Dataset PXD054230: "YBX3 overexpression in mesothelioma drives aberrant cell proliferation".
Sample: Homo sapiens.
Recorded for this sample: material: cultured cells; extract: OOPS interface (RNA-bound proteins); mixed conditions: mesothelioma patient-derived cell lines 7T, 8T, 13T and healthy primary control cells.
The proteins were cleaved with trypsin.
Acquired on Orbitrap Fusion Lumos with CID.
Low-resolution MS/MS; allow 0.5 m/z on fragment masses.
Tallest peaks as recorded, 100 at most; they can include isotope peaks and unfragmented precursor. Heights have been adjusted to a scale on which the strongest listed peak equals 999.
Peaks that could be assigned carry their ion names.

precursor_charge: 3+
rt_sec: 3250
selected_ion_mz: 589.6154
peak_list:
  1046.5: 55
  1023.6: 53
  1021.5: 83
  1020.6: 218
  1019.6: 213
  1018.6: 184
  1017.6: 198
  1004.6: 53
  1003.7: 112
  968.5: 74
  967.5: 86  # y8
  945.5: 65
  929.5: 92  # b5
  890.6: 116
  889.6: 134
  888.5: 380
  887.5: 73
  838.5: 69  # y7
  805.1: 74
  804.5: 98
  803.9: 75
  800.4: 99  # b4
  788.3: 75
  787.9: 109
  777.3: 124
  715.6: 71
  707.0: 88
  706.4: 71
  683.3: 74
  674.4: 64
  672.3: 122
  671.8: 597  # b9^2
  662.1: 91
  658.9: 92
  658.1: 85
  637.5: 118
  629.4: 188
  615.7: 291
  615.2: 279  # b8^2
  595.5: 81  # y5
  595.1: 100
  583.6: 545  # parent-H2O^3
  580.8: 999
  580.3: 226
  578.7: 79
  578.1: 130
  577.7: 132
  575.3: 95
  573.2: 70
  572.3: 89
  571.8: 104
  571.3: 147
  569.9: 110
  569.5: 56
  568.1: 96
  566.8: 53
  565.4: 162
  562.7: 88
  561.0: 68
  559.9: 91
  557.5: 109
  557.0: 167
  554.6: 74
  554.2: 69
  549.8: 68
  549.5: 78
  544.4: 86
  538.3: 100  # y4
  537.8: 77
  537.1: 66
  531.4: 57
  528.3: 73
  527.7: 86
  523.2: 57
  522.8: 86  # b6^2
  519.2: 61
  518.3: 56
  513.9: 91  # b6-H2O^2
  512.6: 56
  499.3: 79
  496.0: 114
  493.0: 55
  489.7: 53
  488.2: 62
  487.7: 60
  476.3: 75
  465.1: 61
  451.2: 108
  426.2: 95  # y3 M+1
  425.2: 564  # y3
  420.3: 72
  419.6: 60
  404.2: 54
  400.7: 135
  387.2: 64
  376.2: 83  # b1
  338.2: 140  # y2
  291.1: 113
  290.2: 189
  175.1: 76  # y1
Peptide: (tmtpro)-ATC(cam)YEDQGISYR (prob. 0.99)
Modified residues: a TMTpro tag on the N-terminus and carbamidomethylation on C3; Chemical formula: C69[13C]7H116N18[15N]2O26S; Precursor mass error: -1.3 ppm; Explained intensity: 25%; Cleavages seen: 9 of 11; Protein's organism: Homo sapiens; Order taken from the database: T2-Y4